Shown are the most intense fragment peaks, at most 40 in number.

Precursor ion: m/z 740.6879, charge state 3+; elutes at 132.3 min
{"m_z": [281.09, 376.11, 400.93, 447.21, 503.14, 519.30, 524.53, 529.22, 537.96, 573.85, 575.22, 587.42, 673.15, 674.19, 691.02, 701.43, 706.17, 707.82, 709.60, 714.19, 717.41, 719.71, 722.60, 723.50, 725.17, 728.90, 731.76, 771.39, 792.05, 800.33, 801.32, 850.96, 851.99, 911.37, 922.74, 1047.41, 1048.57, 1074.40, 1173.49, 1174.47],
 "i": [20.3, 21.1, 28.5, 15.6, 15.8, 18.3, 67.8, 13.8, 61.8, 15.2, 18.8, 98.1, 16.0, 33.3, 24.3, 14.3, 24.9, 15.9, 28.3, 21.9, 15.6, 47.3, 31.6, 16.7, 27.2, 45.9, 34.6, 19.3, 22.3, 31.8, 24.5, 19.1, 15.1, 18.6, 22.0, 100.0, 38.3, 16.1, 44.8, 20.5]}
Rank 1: (tmt)-GMTFSSAYVPSALC(cam)C(cam)PSR
Reliability: 90%
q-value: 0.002
Stretches of unproven order: G1-S6, P10-A12, C14-R18
Peaks accounted for:
ion	m/z
y9	1047.41
b9(2+)	587.42
y9(2+)	524.53
b9	1173.49
y9 M+1	1048.57
y12(2+)	691.02
y6	792.05
b9 M+1	1174.47
b13(2+)	771.39
b7	911.37
b3 or y4	519.30
b8	1074.40
y10(2+)	573.85

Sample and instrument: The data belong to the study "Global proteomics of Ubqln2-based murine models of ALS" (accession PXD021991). Species in the dataset: Homo sapiens and Mus musculus. Experimental condition: material: hippocampus; tmt channels: Ubqln2 knockout and wild type littermates mixed; method: TMT10-plex SPS-MS3, Orbitrap Fusion; fraction: 3. The peptides result from digestion with trypsin. The spectra were recorded with CID fragmentation. MS2 resolution: low (0.5 m/z tolerance).